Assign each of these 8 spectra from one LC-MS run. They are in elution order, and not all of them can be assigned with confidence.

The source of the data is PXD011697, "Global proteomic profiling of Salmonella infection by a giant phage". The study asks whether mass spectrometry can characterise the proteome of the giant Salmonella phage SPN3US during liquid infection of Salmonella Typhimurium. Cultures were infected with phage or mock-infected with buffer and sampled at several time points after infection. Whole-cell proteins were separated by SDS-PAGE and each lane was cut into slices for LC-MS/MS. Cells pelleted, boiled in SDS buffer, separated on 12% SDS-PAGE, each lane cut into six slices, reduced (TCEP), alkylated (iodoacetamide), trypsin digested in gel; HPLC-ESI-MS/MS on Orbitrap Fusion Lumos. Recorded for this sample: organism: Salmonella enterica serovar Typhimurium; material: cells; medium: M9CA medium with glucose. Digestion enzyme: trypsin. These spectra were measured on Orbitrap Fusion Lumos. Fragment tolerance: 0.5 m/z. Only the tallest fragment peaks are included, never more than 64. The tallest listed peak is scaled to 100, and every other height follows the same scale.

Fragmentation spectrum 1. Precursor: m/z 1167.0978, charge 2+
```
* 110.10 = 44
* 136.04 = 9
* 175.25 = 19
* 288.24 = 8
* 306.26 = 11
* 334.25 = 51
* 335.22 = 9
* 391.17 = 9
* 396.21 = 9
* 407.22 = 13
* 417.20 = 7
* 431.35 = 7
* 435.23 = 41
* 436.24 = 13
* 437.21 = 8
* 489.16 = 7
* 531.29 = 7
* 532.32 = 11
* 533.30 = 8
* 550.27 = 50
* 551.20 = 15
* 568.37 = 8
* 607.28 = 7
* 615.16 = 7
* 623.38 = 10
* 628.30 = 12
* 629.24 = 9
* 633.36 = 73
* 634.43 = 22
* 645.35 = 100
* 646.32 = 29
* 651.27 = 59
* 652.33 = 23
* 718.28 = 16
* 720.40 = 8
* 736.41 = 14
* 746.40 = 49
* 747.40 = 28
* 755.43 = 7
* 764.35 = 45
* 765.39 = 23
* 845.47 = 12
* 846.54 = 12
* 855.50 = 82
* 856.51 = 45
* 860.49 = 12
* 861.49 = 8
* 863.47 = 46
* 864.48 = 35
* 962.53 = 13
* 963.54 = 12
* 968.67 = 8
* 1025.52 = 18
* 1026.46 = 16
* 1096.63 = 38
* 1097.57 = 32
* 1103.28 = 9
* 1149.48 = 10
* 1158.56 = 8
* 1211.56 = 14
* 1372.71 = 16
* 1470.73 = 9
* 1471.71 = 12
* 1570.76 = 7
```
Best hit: [+26.0157]-LGHTDTLVVC[+57.0215]DAGLPIPNSTAR - probable, 90%
Intensity explained: 78%
Peak identities:
imm. H: 110.10
y1+: 175.25
a3+: 306.26
b3+: 334.25
a4+: 407.22
b4+: 435.23
b4+ 13C: 436.24
y5-NH3+: 531.29
b5-H2O+: 532.32
b5+: 550.27
b5+ 13C: 551.20
a6+: 623.38
y6-NH3+: 628.30
b6-H2O+: 633.36
b6-H2O+ 13C: 634.43
y6+: 645.35
y6+ 13C: 646.32
b6+: 651.27
b6+ 13C: 652.33
a7+: 736.41
b7-H2O+: 746.40
b7-H2O+ 13C: 747.40
b7+: 764.35
b7+ 13C: 765.39
b8-H2O+: 845.47
y8+: 855.50
y8+ 13C: 856.51
b8+: 863.47
b9+: 962.53
y9+: 968.67
y10+: 1025.52
y11+: 1096.63
y11+ 13C: 1097.57
y12+: 1211.56
y14+: 1470.73

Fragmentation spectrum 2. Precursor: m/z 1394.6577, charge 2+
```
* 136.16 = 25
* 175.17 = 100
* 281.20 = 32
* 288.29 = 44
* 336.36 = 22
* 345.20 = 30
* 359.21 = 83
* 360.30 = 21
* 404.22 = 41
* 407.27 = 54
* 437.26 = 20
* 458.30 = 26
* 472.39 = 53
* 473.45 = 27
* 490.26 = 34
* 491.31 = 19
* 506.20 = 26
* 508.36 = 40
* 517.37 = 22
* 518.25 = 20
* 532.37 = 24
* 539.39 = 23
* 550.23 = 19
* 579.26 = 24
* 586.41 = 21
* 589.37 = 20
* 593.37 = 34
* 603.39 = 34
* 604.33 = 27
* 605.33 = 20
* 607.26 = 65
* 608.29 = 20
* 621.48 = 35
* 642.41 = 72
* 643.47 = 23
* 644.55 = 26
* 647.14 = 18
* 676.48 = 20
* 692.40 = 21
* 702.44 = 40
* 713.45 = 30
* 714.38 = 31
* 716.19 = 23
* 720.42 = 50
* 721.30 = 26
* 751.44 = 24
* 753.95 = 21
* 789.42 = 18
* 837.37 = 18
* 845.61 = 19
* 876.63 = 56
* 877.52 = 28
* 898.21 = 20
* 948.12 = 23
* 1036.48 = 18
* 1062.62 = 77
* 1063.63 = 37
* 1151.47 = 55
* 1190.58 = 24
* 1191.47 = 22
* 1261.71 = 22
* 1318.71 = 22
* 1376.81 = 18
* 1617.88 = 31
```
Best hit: LTGYDALC[+57.0215]M[+15.9949]QPN[+0.9840]SGAQGEYAGLLAIR picked at isotope +2 - probable, 85%
Elemental formula: C119H188N32O41S2
Intensity explained: 50%
Peak identities:
imm. Y: 136.16
y1+: 175.17
y2+: 288.29
y3+: 359.21
y3+ 13C: 360.30
a4+: 407.27
y4+: 472.39
b5-H2O+: 532.37
b5+: 550.23
a6+: 593.37
b6-H2O+: 603.39
b6+: 621.48
y6+: 642.41
y6+ 13C: 643.47
y7+: 713.45
y8+: 876.63
y8+ 13C: 877.52
y10+: 1062.62
y10+ 13C: 1063.63
b10-H2O+: 1151.47
y11+: 1190.58
y11+ 13C: 1191.47
y12+: 1261.71
y13+: 1318.71
y16+: 1617.88

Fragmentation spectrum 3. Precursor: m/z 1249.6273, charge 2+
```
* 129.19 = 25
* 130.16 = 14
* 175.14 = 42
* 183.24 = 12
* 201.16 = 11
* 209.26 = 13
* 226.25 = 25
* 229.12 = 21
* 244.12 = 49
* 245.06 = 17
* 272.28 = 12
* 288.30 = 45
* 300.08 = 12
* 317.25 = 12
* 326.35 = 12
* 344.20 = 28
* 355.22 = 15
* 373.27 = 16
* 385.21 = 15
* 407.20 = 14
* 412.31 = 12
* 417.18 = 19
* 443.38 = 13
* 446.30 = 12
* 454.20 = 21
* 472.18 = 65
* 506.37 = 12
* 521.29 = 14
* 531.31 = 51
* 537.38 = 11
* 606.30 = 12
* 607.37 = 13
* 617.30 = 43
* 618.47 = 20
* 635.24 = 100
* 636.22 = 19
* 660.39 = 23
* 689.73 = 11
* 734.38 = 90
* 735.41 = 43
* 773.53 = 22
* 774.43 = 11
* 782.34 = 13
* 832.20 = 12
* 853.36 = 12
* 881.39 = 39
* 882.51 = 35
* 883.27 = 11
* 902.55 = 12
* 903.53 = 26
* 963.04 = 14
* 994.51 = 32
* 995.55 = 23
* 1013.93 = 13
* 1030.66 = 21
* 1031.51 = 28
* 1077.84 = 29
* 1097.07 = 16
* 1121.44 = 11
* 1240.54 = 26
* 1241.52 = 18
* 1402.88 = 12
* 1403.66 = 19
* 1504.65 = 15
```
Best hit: VEDKYVFLTNEEKEIENEIR picked at isotope +1 - probable, 95%
Elemental formula: C110H173N27O39
Intensity explained: 57%
Peak identities:
y1+: 175.14
a2+: 201.16
b2+: 229.12
y2+: 288.30
b3+: 344.20
y3+: 417.18
b4-H2O+: 454.20
b4+: 472.18
y4+: 531.31
a5+: 607.37
b5-H2O+: 617.30
b5-H2O+ 13C: 618.47
b5+: 635.24
b5+ 13C: 636.22
y5+: 660.39
b6+: 734.38
b6+ 13C: 735.41
y6+: 773.53
y6+ 13C: 774.43
b7+: 881.39
y7+: 902.55
b8+: 994.51
b8+ 13C: 995.55
y8+: 1030.66
y17++: 1077.84

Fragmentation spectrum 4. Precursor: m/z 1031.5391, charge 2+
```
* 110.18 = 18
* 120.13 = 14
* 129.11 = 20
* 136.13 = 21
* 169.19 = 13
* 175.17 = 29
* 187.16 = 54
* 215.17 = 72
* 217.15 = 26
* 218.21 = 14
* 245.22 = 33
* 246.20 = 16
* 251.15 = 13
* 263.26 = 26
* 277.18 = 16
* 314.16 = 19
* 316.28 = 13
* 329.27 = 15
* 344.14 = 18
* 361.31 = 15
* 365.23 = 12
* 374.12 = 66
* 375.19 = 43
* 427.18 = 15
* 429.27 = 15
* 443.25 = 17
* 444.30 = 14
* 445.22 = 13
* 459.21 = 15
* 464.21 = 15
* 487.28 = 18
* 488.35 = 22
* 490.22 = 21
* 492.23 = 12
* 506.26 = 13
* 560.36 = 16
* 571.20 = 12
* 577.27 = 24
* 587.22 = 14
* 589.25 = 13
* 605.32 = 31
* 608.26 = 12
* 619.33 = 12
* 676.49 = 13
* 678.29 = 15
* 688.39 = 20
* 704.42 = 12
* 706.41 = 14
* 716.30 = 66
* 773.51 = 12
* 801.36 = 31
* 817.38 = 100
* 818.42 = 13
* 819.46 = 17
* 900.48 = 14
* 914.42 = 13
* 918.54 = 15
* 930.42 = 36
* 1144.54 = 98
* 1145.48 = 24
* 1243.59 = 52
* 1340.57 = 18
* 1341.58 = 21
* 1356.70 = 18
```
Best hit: TLVGN[+0.9840]GYLVITITPEEGER - probable, 90%
Elemental formula: C91H148N22O32
Intensity explained: 52%
Peak identities:
imm. Y: 136.13
y1+: 175.17
a2+: 187.16
b2+: 215.17
b3+: 314.16
y3-NH3+: 344.14
y3+: 361.31
y4+: 490.22
y5+: 619.33
a7+: 678.29
b7-H2O+: 688.39
b7+: 706.41
y6+: 716.30
b8-H2O+: 801.36
y7+: 817.38
y7+ 13C: 818.42
b8+: 819.46
b9-H2O+: 900.48
b9+: 918.54
y8+: 930.42
y10+: 1144.54
y10+ 13C: 1145.48
y11+: 1243.59
y12+: 1356.70

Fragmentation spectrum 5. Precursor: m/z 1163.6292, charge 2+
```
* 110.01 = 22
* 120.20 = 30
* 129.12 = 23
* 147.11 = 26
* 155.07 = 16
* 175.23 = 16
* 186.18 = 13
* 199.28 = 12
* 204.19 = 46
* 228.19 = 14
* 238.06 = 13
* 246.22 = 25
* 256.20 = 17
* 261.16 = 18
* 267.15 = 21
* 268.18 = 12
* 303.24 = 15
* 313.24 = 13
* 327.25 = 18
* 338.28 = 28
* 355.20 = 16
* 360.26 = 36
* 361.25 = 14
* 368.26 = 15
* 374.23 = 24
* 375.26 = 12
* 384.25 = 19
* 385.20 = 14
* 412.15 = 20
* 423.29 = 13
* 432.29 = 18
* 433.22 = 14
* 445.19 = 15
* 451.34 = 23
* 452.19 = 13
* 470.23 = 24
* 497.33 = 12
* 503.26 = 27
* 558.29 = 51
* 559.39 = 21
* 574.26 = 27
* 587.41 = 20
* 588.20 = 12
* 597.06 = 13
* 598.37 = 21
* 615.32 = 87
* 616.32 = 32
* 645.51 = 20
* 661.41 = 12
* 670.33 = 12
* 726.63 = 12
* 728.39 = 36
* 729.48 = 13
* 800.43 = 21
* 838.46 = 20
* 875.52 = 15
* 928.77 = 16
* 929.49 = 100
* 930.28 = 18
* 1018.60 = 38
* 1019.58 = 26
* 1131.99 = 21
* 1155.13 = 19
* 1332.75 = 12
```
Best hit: [+26.0157]-AGLSDPNRPIGSFLFLGPTGVGK - likely, 80%
Peak identities:
imm. F: 120.20
y1-H2O+: 129.12
y1+: 147.11
b2+: 155.07
y2-H2O+: 186.18
y2+: 204.19
b3+: 268.18
y3+: 303.24
a4+: 327.25
b4+: 355.20
y4+: 360.26
b5+: 470.23
y6+: 558.29
y6+ 13C: 559.39
y7+: 615.32
y7+ 13C: 616.32
y8+: 728.39
y8+ 13C: 729.48
y9+: 875.52
y18++: 929.49

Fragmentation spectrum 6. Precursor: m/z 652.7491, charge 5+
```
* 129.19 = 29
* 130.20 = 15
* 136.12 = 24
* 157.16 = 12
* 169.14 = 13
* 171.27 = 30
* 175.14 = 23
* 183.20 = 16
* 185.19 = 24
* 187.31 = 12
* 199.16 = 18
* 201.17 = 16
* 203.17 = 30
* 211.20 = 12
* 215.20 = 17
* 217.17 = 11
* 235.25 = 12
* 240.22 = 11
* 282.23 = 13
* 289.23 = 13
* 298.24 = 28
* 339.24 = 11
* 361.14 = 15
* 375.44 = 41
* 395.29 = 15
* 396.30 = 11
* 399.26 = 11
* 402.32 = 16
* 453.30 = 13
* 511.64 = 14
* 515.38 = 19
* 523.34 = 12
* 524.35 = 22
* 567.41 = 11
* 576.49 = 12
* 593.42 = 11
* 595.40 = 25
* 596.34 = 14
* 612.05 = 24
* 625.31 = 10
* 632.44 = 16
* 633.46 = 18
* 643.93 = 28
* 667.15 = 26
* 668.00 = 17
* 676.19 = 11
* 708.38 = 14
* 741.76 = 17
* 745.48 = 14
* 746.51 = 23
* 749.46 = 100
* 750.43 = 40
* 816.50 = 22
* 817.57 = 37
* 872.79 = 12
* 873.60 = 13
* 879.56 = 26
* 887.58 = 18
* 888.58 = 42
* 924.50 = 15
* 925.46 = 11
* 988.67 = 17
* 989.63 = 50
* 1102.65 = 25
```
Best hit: APILEALTDLGYEKPSPIQAEC[+57.0215]IPHLLGGR picked at isotope +1 - confident, 98%
Elemental formula: C146H236N38O44S
Intensity explained: 39%
Peak identities:
imm. Y: 136.12
y1-H2O+: 157.16
b2+: 169.14
y1+: 175.14
b3+: 282.23
y3+: 289.23
y7++: 375.44
b4+: 395.29
y4+: 402.32
y5+: 515.38
b5+: 524.35
y10++ or y16-H2O+++: 576.49
b6+: 595.40
y11++: 612.05
b7+: 708.38
y20+++: 741.76
y7+: 749.46
y7+ 13C: 750.43
y22+++: 817.57
b9+: 924.50
b9+ 13C: 925.46

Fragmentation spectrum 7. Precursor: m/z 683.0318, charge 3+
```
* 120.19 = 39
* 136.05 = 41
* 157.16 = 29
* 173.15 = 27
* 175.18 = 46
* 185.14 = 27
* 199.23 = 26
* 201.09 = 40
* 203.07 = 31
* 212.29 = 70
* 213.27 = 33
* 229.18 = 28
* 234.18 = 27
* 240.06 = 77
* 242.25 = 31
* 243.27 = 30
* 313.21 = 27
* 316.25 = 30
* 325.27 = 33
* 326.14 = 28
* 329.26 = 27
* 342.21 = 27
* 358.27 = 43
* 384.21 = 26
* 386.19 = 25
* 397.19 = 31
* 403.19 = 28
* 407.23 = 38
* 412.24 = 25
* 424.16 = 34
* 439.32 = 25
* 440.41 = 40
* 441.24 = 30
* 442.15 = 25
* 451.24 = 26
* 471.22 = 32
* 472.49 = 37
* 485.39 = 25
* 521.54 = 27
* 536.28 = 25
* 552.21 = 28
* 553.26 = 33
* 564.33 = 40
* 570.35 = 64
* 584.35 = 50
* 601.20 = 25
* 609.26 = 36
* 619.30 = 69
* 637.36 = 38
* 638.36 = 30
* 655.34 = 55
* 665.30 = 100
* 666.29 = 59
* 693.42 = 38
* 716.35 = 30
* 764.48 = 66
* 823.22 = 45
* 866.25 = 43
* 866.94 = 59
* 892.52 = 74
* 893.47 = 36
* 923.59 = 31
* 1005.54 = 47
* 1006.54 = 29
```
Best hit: [+26.0157]-NVYTDPLNVLQAELLYR - probable, 85%
Intensity explained: 34%
Peak identities:
imm. Y: 136.05
y1-H2O+: 157.16
y1+: 175.18
b2+: 240.06
b3-NH3+: 386.19
b3+: 403.19
y3+: 451.24
b8++: 472.49
y9++: 553.26
y4+: 564.33
b5-H2O+ or y10-H2O++: 601.20
b5+: 619.30
y5+: 693.42
b6+: 716.35
y6+: 764.48
y14++: 823.22
y7+: 892.52
y7+ 13C: 893.47
y8+: 1005.54
y8+ 13C: 1006.54

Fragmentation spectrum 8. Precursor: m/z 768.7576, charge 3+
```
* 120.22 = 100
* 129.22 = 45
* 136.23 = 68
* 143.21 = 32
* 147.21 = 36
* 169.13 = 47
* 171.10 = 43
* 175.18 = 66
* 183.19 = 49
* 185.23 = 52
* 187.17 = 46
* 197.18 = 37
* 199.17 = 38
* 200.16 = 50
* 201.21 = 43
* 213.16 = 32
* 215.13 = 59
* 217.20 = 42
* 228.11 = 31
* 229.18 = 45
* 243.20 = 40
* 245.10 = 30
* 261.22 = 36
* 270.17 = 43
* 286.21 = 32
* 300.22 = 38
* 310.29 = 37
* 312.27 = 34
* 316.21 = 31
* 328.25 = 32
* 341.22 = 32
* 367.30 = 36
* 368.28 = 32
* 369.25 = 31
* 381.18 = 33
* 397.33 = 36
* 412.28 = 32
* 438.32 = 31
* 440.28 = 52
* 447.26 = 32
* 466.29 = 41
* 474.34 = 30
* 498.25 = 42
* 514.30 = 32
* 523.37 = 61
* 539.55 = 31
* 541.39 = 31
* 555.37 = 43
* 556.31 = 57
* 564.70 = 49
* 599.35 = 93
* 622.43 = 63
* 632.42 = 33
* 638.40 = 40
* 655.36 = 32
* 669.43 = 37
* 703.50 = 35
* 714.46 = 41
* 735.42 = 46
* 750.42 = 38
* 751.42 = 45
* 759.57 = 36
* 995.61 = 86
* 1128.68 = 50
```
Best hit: [+26.0157]-LGLGVGVIASMAVDPLADPDLVR - probable, 90%
Intensity explained: 25%
Peak identities:
a2+: 169.13
y1+: 175.18
b2+: 197.18
b3+: 310.29
b4+: 367.30
b5+: 466.29
b6+: 523.37
y5+: 599.35
b7+: 622.43
b14++: 655.36
y6+: 714.46
b8+: 735.42
y9+: 995.61